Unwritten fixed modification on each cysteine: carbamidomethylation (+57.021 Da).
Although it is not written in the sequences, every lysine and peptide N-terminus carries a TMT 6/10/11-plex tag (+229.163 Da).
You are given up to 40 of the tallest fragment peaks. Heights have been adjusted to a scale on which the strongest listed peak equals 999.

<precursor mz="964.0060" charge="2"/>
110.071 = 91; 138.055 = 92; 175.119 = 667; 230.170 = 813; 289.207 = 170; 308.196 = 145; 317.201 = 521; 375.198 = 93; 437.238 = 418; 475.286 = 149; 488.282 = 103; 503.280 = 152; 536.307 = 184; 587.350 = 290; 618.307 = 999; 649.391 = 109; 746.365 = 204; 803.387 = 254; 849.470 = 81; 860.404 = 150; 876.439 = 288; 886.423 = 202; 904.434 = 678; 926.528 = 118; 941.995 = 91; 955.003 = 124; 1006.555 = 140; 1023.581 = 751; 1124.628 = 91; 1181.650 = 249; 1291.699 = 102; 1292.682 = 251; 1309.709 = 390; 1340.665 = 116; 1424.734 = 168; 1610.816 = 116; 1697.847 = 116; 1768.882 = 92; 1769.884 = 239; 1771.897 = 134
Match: SWDQGTPPLEVLAER (confidence 99%)
Modifications: only the fixed ones
Elemental formula: C83[13C]4H136N21[15N]O27
Intensity explained: 89%
Backbone bonds with an ion: 11 of 14
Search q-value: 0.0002
Precursor neutral mass: 1925.997 Da
Peak annotations: 175.119: y1 | 375.198: y3 | 488.282: y4 | 587.350: y5 | 926.528: y8 | 1023.581: y9 | 1124.628: y10 | 1181.650: y11 | 1309.709: y12 | 1424.734: y13 | 1610.816: y14 | 317.201: b1 | 503.280: b2 | 618.307: b3 | 746.365: b4 | 803.387: b5 | 904.434: b6 | 1340.665: b10 | 1006.555: y9-17 | 1291.699: y12-18 | 1292.682: y12-17 | 886.423: b6-18 | 289.207: a1 | 475.286: a2 | 876.439: a6 | 955.003: prec-18^2 | 308.196: int(PPL) | 437.238: int(PPLE) | 536.307: int(PPLEV) | 649.391: int(PPLEVL) | 230.170: cleaved tag

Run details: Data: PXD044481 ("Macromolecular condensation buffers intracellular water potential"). Sample from Mus musculus. Recorded for this sample: material: primary lung fibroblasts; tmt channels: control, hypoosmotic, hyperosmotic, low temperature, high temperature (duplicates) mixed in one run. For digestion, trypsin was used. Fragmentation was carried out by HCD, with Q Exactive as the instrument.